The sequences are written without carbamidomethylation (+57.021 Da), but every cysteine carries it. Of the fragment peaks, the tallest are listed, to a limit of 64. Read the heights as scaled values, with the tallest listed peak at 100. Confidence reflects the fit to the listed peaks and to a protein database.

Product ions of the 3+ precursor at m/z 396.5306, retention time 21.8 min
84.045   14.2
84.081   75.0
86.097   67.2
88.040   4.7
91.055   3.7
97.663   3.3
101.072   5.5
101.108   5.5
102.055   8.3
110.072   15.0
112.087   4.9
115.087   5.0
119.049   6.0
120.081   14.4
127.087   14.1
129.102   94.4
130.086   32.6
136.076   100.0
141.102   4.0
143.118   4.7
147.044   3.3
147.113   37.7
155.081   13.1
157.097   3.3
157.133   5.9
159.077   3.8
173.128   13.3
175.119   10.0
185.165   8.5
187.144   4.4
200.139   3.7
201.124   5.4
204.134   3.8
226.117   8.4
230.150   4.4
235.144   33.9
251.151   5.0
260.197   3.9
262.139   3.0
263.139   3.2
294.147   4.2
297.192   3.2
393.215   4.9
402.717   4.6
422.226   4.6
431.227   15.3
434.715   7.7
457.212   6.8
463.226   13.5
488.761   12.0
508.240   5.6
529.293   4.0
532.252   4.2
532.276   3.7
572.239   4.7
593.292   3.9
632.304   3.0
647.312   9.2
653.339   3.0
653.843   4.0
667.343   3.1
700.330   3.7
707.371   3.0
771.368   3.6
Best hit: YVGPAKDYM[Oxidation]K (99%)
Modified residues: oxidation on M9
Calculated mass: 1186.5692 Da
Mass error: +0.6 ppm
Matched intensity: 60%
Bond coverage: 8 of 9
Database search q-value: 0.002
Measured neutral mass: 1186.570 Da
Order not fixed by the main ion series: Y1-V2
Fragment ions:
* 84.081 = immonium K-NH3
* 88.040 = immonium D
* 101.108 = immonium K
* 129.102 = y1-H2O+
* 130.086 = y1-NH3+
* 136.076 = immonium Y
* 147.113 = y1+
* 226.117 = internal GPA
* 230.150 = y2-CH4SO+
* 235.144 = a2+
* 263.139 = b2+
* 294.147 = y2+
* 297.192 = internal PAK
* 393.215 = y3-CH4SO+
* 402.717 = y7-CH4SO++
* 431.227 = y8-CH4SO++
* 434.715 = y7++
* 457.212 = y3+
* 463.226 = y8++
* 508.240 = y4-CH4SO+
* 572.239 = y4+
* 700.330 = y5+
* 707.371 = y6-CH4SO+
* 771.368 = y6+

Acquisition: Digestion was done with trypsin. Instrument: Q Exactive Plus; fragmentation: HCD.